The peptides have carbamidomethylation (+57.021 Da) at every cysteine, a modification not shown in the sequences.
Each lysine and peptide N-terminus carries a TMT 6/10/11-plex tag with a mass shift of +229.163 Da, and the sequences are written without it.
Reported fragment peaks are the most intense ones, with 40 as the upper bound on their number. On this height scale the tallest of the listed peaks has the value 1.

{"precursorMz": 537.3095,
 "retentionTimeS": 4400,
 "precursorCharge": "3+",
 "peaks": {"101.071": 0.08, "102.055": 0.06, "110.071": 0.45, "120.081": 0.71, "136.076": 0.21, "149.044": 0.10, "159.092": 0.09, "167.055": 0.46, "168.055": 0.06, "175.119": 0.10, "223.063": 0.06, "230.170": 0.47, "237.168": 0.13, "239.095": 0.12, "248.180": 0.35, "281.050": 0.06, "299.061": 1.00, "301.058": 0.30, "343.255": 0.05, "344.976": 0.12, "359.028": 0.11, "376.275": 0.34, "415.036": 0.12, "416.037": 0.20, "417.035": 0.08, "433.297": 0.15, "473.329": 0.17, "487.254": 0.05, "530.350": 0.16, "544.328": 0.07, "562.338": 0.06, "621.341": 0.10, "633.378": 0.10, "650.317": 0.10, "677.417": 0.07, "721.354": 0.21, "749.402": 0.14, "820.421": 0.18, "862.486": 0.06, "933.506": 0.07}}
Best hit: PCYAVLFGPK (prob. 99%)
Molecular formula: C71[13C]8H122N14[15N]2O17S
Calculated mass: 1608.9104 Da
Explained intensity: 39%
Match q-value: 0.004
Source protein: Cysteine-rich protein 2-like (CRIP2, A0A669E0G9)
Taxon: Oreochromis niloticus
Ion assignments: Imm-F = 120.081; Imm-Y = 136.076; whole tag = 230.170; y2²⁺ = 237.168; y1 = 376.275; y2 = 473.329; b2 = 487.254; y3 = 530.350; y8²⁺ = 562.338; b3 = 650.317; y4 = 677.417; b4 = 721.354; b5 = 820.421; b6 = 933.506

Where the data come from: The material is from Oreochromis niloticus niloticus. The sample: fraction: 10. Enzyme used for proteolysis: trypsin. Spectra were acquired by HCD fragmentation; the instrument was Q Exactive.